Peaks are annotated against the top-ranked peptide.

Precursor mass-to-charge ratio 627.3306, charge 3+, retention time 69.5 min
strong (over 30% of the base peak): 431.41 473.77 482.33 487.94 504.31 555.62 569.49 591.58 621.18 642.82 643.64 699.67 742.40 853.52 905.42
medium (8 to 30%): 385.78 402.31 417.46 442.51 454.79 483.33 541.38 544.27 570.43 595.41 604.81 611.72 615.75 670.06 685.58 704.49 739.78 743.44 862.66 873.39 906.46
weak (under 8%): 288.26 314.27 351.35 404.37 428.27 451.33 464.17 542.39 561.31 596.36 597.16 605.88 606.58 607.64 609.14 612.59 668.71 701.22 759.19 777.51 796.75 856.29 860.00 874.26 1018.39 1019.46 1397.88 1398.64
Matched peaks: [(288.26, "y2"), (402.31, "y3"), (428.27, "y8-H2O^2+"), (454.79, "b5^2+"), (504.31, "b6^2+"), (544.27, "y5"), (604.81, "b8^2+"), (704.49, "b10^2+"), (739.78, "b11^2+"), (777.51, "b4"), (853.52, "b13^2+"), (873.39, "y8"), (874.26, "y8 isotope")]
Candidate peptides:
1) (tmtpro)-C(cam)IAQMVNSQAANIR (almost certain, 99%)
Elemental formula: C71[13C]7H135N23[15N]2O24S2
Calculated mass: 1878.9729 Da
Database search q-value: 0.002
Neutral mass: 1878.970 Da
Order taken from the database: C1-Q4, N7-S8

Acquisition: The sample was taken from Homo sapiens. Conditions of this sample: material: cultured cells; health: pancreatic ductal adenocarcinoma (KRAS mutant); extract: total peptides (global proteome); multiplexed conditions: SCH772984 1 uM vs vehicle (DMSO), 1 h and 24 h; fraction: 15. Proteins were digested with trypsin. Instrument used: Orbitrap Fusion Lumos. Fragmentation used: CID. MS2 resolution: low (0.5 m/z tolerance).